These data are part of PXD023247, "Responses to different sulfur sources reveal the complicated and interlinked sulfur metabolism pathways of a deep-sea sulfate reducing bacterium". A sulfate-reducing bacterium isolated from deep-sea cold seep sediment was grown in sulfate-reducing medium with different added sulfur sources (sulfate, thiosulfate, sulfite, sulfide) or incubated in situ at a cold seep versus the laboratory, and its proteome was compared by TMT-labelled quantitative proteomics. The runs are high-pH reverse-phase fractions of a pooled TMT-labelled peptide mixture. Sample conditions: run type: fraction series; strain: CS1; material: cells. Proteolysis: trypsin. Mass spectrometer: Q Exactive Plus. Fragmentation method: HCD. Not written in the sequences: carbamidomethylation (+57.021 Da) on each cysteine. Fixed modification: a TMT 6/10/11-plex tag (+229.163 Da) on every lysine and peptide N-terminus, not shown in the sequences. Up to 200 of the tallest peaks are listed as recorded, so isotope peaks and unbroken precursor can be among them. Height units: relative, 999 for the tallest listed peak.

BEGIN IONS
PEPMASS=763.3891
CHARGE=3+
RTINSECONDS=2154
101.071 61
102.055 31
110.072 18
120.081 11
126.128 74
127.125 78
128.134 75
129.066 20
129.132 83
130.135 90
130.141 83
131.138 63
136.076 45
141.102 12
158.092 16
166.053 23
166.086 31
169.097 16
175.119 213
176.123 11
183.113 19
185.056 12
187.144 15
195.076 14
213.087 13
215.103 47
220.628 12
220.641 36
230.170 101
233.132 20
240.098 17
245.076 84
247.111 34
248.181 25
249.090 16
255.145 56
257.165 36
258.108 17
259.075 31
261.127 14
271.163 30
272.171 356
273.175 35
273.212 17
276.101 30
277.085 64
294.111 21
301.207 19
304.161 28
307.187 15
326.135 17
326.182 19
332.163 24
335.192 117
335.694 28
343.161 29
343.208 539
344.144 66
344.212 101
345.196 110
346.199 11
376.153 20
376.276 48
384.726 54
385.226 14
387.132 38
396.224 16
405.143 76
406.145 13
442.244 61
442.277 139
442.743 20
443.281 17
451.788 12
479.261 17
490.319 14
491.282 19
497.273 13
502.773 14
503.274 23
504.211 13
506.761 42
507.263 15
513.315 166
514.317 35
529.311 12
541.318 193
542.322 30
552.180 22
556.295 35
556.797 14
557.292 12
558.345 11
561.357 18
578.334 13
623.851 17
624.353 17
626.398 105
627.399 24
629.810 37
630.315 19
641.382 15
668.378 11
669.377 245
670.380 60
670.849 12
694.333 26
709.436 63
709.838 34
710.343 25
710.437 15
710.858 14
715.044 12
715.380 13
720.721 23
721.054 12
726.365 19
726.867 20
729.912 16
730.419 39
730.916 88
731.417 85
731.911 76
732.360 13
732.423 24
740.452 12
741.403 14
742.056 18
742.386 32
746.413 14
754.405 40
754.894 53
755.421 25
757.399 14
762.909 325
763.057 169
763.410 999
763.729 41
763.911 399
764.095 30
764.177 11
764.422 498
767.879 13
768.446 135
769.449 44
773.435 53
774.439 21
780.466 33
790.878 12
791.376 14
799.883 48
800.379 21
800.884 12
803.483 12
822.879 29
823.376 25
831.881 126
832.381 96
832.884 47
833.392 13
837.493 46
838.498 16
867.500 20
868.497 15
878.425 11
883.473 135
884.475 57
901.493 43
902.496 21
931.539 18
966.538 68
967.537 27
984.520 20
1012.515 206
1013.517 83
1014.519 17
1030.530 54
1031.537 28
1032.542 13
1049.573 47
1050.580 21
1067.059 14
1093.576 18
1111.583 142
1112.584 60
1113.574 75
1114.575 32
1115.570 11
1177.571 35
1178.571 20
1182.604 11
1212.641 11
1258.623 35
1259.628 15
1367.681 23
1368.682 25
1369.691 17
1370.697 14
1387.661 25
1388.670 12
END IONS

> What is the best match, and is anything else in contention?
#1 DPVQVDEVM(ox)EQM(ox)LAVAPR - 0.99

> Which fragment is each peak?
101.07 -> Q immonium, 102.06 -> E immonium, 126.13 -> reporter, 127.13 -> reporter, 128.13 -> reporter, 129.13 -> reporter, 130.14 -> reporter, 130.14 -> reporter, 131.14 -> reporter, 141.10 -> internal AP-CO, 158.09 -> y1-NH3, 169.10 -> internal AP, 175.12 -> y1, 176.12 -> y1 M+1, 215.10 -> internal VD, 230.17 -> intact tag, 233.13 -> internal M(ox)L-CO, 240.10 -> internal EQ-H2O, 245.08 -> internal DE, 247.11 -> internal VM(ox), 249.09 -> internal M(ox)E-CO, 255.15 -> y2-NH3, 258.11 -> internal EQ, 259.08 -> internal M(ox)E-H2O, 261.13 -> internal M(ox)L, 272.17 -> y2, 273.18 -> y2 M+1, 276.10 -> internal QM(ox), 277.09 -> internal M(ox)E, 326.14 -> internal VDE-H2O, 326.18 -> y3-NH3, 332.16 -> internal M(ox)LA, 343.16 -> internal QVD, 343.21 -> y3, 344.14 -> internal VDE, 344.21 -> y3 M+1, 345.20 -> b1, 346.20 -> b1 M+1, 376.15 -> internal EVM(ox), 387.13 -> internal M(ox)EQ-H2O, 405.14 -> internal M(ox)EQ, 406.15 -> internal M(ox)EQ M+1, 442.28 -> y4, 443.28 -> y4 M+1, 504.21 -> internal VM(ox)EQ, 506.76 -> y9-H2O++, 507.26 -> y9-H2O++ M+1, 513.32 -> y5, 514.32 -> y5 M+1, 541.32 -> b3, 542.32 -> b3 M+1, 552.18 -> internal M(ox)EQM(ox), 626.40 -> y6, 627.40 -> y6 M+1, 641.38 -> a4, 669.38 -> b4, 670.38 -> b4 M+1, 694.33 -> y12-H2O++, 709.44 -> y7-CH4SO, 710.44 -> y7-CH4SO M+1, 740.45 -> a5, 742.06 -> precursor-CH4SO+++, 742.39 -> precursor-CH4SO+++ M+1, 768.45 -> b5, 769.45 -> b5 M+1, 773.44 -> y7, 774.44 -> y7 M+1, 837.49 -> y8-CH4SO, 838.50 -> y8-CH4SO M+1, 883.47 -> b6, 884.48 -> b6 M+1, 901.49 -> y8, 902.50 -> y8 M+1, 966.54 -> y9-CH4SO, 967.54 -> y9-CH4SO M+1, 984.52 -> a7, 1012.52 -> b7, 1013.52 -> b7 M+1, 1014.52 -> b7 M+2, 1030.53 -> y9, 1031.54 -> y9 M+1, 1032.54 -> y9 M+2, 1093.58 -> b8-H2O, 1111.58 -> b8, 1112.58 -> b8 M+1, 1113.57 -> y10-CH4SO, 1114.58 -> y10-CH4SO M+1, 1115.57 -> y10-CH4SO M+2, 1177.57 -> y10, 1178.57 -> y10 M+1, 1212.64 -> y11-CH4SO, 1258.62 -> b9, 1259.63 -> b9 M+1, 1387.66 -> b10, 1388.67 -> b10 M+1

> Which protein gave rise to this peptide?
Adenylosuccinate synthetase (purA, A0ABX6NJT5), residues 181 to 198.

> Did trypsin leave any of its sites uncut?
Missed cleavages: none.